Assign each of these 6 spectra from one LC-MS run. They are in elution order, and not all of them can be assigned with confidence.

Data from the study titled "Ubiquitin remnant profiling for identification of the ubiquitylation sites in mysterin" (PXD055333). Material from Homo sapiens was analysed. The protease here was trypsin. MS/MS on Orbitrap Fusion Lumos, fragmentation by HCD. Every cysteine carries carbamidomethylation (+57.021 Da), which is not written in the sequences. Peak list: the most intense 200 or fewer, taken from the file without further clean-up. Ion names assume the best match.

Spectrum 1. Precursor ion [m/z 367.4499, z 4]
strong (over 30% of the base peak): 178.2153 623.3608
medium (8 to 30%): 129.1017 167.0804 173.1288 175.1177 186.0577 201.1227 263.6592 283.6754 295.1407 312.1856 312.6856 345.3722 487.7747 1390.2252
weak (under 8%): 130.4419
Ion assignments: 129.10 -> y1-H2O, 173.13 -> a2, 201.12 -> b2, 263.66 -> y3^2+, 312.19 -> y4^2+, 312.69 -> y4^2+ 13C, 623.36 -> y4
Ranked matches:
1) LSPNTMVTPHK[GG]K [90%]

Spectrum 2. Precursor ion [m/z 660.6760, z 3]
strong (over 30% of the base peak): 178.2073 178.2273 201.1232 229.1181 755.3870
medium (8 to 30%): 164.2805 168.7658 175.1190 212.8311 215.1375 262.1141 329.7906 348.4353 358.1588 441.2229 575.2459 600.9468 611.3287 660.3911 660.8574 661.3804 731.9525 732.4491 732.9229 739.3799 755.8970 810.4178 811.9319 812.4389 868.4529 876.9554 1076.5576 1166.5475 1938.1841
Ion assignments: 175.12 -> y1, 201.12 -> a2, 229.12 -> b2, 358.16 -> b3, 441.22 -> y3, 611.33 -> y5, 739.38 -> y6, 755.39 -> y12^2+, 810.42 -> y7, 811.93 -> y13^2+, 812.44 -> y13^2+ 13C
Ranked matches:
1) DLEITK[GG]ENLAQAVEHR [99%]

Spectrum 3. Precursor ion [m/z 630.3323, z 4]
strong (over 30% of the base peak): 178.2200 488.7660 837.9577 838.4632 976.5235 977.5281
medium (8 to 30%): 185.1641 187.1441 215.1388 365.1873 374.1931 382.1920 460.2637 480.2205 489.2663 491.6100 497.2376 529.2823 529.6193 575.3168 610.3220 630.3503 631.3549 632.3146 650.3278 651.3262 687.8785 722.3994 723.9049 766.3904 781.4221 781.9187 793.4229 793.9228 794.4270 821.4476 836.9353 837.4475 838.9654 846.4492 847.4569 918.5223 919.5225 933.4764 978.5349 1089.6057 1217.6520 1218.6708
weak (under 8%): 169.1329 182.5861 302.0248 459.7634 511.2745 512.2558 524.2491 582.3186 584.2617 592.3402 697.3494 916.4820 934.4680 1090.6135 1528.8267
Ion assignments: 365.19 -> b8-H2O^2+, 374.19 -> b8^2+, 480.22 -> int. PHSAS, 488.77 -> y7^2+, 489.27 -> y7^2+ 13C, 497.24 -> int. PDGVQ, 524.25 -> y4, 529.28 -> y13^3+, 529.62 -> y13^3+ 13C, 610.32 -> int. PDGVQI, 632.31 -> b7-H2O, 650.33 -> b7, 651.33 -> b7 13C, 766.39 -> y5, 793.42 -> y13^2+, 793.92 -> y13^2+ 13C, 794.43 -> y13^2+ 13C2, 836.94 -> y14^2+, 846.45 -> b9, 847.46 -> b9 13C, 933.48 -> b10, 976.52 -> y7, 977.53 -> y7 13C, 978.53 -> y7 13C2, 1089.61 -> y8, 1090.61 -> y8 13C, 1217.65 -> y9
Ranked matches:
1) GIPHSASPVSPDGVQIPLK[GG]EYGR [90%]

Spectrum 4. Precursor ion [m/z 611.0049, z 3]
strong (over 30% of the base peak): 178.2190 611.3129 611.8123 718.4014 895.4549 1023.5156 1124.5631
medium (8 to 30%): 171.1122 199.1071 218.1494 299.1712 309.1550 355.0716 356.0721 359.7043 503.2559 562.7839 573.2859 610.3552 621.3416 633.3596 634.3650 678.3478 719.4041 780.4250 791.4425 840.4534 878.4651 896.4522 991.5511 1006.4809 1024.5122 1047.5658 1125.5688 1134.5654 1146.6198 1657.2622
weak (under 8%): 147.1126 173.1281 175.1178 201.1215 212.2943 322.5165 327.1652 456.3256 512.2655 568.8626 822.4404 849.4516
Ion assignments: 147.11 -> y1, 201.12 -> y2-NH3, 218.15 -> y2, 678.35 -> y6, 822.44 -> b6-H2O, 840.45 -> b6, 878.47 -> y8, 991.55 -> y9
Ranked matches:
1) QIK[GG]NLEISIDTLMAK [90%]

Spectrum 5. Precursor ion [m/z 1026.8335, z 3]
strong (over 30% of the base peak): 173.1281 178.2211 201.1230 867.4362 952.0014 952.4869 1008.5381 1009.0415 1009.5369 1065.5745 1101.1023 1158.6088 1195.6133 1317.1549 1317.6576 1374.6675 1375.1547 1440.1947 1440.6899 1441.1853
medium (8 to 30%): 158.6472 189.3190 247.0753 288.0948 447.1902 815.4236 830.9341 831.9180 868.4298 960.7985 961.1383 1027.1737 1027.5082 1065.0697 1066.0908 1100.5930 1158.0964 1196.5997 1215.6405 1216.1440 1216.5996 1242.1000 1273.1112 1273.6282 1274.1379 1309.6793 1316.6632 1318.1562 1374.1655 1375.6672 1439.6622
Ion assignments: 173.13 -> a2, 201.12 -> b2, 447.19 -> b4, 830.93 -> y14^2+, 867.44 -> y7, 952.00 -> y15^2+, 1008.54 -> y16^2+, 1009.04 -> y16^2+ 13C, 1009.54 -> y16^2+ 13C2, 1065.07 -> y17^2+, 1065.57 -> y17^2+ 13C, 1100.59 -> y18^2+, 1101.10 -> y18^2+ 13C, 1158.10 -> y19^2+, 1195.61 -> y10, 1215.64 -> y20^2+, 1216.14 -> y20^2+ 13C, 1316.66 -> y22^2+, 1374.17 -> y23^2+, 1439.66 -> y24^2+
Ranked matches:
1) SLMDSDDDALLK[GG]SQHINTLGQFWTTK [90%]

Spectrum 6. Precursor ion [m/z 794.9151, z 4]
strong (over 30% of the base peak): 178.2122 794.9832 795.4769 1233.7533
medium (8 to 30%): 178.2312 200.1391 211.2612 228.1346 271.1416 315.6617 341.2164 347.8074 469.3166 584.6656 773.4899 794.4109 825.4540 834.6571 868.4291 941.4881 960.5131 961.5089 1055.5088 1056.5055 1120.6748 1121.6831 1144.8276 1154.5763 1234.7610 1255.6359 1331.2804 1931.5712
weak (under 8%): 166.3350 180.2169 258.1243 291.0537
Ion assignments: 200.14 -> a2, 228.13 -> b2, 341.22 -> b3, 825.45 -> y7, 961.51 -> b17^2+, 1055.51 -> y9, 1056.51 -> y9 13C, 1154.58 -> y10, 1255.64 -> y11
Ranked matches:
1) NIILEEGK[GG]EILVGDVGQTVDDPYATFVK [60%]